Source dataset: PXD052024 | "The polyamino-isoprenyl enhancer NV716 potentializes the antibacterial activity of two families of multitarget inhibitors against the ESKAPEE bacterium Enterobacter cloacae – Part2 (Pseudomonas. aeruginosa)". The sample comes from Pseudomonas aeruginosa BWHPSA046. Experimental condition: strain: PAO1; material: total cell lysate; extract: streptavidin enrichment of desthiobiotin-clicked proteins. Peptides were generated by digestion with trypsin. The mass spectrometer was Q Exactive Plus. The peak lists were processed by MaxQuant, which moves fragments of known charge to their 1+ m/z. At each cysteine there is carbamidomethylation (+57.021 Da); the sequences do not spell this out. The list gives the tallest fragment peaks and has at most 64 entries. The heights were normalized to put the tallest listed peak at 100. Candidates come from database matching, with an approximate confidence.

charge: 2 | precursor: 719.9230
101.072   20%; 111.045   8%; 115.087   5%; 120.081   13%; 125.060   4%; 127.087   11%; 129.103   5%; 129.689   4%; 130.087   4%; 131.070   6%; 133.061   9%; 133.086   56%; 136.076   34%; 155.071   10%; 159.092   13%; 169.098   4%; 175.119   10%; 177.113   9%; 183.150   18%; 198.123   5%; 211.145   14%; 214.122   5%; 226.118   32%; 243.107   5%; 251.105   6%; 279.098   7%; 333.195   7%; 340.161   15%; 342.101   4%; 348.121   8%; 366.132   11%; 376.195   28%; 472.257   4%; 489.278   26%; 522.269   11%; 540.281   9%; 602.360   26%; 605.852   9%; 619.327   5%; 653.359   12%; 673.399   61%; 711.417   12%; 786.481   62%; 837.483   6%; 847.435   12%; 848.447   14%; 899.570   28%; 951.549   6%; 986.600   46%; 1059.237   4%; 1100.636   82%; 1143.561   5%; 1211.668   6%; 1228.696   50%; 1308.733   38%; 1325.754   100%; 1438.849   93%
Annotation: 175.119 is y1; 376.195 is y4; 489.278 is y5; 602.360 is y6; 673.399 is y7; 786.481 is y8; 899.570 is y9; 986.600 is y10; 1100.636 is y11; 1228.696 is y12; 1325.754 is y13; 211.145 is b2; 540.281 is b5; 653.359 is b6; 837.483 is b8; 472.257 is y5-NH3; 1211.668 is y12-NH3; 605.852 is y12-H2O 2+; 1308.733 is y13-NH3; 522.269 is b5-H2O; 183.150 is a2; 711.417 is parent-NH3 2+; 198.123 is int. PQ-CO; 226.118 is int. PQ; 243.107 is int. QN; 340.161 is int. PQN; 101.072 is Q immonium
Assignment: LPQNSLLAILGSGR, 0.99
Elemental formula: C63H111N19O19
Calculated monoisotopic mass: 1437.8304 Da
Mass error: +0.8 ppm
Cleavages seen: 11 of 13
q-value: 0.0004
Precursor neutral mass: 1437.831 Da
Order taken from the database: G11-G13